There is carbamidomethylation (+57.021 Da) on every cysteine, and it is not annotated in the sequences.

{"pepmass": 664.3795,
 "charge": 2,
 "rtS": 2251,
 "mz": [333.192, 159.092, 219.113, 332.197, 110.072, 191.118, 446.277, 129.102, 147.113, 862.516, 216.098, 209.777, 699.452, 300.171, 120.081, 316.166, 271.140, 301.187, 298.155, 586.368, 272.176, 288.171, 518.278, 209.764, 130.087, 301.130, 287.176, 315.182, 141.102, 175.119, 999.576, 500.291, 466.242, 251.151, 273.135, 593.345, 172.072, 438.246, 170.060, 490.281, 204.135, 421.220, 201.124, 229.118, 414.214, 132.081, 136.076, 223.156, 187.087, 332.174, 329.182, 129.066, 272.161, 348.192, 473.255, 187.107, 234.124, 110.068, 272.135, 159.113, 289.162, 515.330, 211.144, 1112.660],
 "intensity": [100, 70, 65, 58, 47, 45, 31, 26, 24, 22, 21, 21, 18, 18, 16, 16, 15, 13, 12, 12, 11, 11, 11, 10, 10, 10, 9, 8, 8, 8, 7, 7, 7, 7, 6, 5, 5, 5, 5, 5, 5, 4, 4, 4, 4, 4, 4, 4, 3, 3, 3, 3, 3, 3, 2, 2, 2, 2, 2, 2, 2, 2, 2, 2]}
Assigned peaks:
y1+ +R	175.12
y2+ +N	289.16
y4+ +LL	515.33
y5+ +A	586.37
y6+ +I	699.45
y7+ +Y	862.52
y8+ +H	999.58
y8++	500.29
y9+ +L	1112.66
b2+ +TN	216.10
b3+ +L	329.18
b4+ +H	466.24
y2-NH3+	272.14
a3+	301.19
a4+	438.25
int(YIA)	348.19
int(LHY)	414.21
imm(H)	110.07
imm(Y)	136.08
Possible identities:
* TNLHYIALLNR | near certain, 99%
Modifications: none | Formula: C60H98N18O16 | Precursor mass error: +2.7 ppm | Backbone bonds with an ion: 8 of 10 | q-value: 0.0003 | Order not shown by the fragments: T1-N2

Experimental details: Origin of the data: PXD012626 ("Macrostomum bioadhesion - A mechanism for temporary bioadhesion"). Taxonomy: Macrostomum lignano. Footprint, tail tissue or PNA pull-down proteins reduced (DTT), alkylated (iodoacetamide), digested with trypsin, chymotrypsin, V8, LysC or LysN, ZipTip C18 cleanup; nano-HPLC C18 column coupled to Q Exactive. Conditions of this sample: strain: DV1. The enzyme used for digestion was trypsin. Recorded with HCD fragmentation (instrument: Q Exactive).